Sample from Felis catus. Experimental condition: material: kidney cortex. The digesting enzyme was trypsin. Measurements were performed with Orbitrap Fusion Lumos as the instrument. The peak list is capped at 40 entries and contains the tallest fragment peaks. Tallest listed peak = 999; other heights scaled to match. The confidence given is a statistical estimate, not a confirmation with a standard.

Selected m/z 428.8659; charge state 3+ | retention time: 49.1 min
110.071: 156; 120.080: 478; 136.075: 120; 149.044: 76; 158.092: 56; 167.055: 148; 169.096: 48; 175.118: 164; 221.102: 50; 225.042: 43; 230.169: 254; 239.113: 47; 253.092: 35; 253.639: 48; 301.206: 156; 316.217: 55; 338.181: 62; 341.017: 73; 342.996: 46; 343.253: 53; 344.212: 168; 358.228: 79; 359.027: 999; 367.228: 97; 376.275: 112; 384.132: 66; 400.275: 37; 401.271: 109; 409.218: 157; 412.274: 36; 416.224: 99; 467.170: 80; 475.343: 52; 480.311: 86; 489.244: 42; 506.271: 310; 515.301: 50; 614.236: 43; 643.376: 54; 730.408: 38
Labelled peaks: y1 +R = 175.118, y2 +Y = 338.181, y3 +A = 409.218, y4 +P = 506.271, y4++ = 253.639, b3 +MDH = 384.132, y1-NH3 = 158.092, y4-NH3 = 489.244, b4-H2O = 467.170, b5-H2O = 614.236, Imm-H = 110.071, Imm-F = 120.080, Imm-Y = 136.075
Interpretation: MDHTFFPAYR
Estimated probability: 99%
Formula: C60H81N15O15S
Calculated mass: 1283.5757 Da
Precursor error: +0.1 ppm
Matched intensity: 36%
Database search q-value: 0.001
From protein: Xanthine dehydrogenase/oxidase (XDH, Q9MYW6)
Precursor neutral mass: 1283.576 Da